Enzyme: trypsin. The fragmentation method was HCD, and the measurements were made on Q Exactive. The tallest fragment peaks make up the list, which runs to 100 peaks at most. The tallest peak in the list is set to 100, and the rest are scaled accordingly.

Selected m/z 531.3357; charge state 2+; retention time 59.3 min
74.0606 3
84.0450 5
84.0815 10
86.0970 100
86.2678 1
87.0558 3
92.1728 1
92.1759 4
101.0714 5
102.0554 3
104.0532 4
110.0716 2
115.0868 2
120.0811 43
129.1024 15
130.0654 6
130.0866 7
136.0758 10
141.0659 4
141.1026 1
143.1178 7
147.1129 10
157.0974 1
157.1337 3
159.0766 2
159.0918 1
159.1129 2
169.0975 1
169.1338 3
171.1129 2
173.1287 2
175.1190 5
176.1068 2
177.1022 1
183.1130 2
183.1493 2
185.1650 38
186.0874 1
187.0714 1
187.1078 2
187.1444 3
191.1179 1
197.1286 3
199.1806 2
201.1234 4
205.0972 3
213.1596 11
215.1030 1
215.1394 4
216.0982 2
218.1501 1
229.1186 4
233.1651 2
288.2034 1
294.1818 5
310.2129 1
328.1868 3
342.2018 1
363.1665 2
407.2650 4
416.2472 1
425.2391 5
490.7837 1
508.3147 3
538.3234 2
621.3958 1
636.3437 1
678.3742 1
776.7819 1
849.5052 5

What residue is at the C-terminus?
Lysine, i.e. K.

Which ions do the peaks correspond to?
* 147.1129 = y1
* 294.1818 = y2
* 407.2650 = y3
* 508.3147 = y4
* 621.3958 = y5
* 849.5052 = y7
* 213.1596 = b2
* 328.1868 = b3
* 129.1024 = y1-H2O
* 130.0866 = y1-NH3
* 185.1650 = a2
* 187.1078 = internal VD-CO
* 187.1444 = internal LT-CO
* 197.1286 = internal LT-H2O
* 201.1234 = internal DI-CO
* 215.1030 = internal VD
* 215.1394 = internal LT
* 229.1186 = internal DI
* 342.2018 = internal DIL
* 74.0606 = immonium T
* 84.0815 = immonium K-NH3
* 86.0970 = immonium L/I
* 120.0811 = immonium F

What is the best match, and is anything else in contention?
LVDILTLFK
Match confidence: very high

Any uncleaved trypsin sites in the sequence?
It has none.

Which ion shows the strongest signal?
It is immonium L/I at m/z 86.0970: the immonium ion of leucine or isoleucine.

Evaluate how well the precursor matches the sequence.
Expected m/z 531.3339; deviation +3.4 ppm.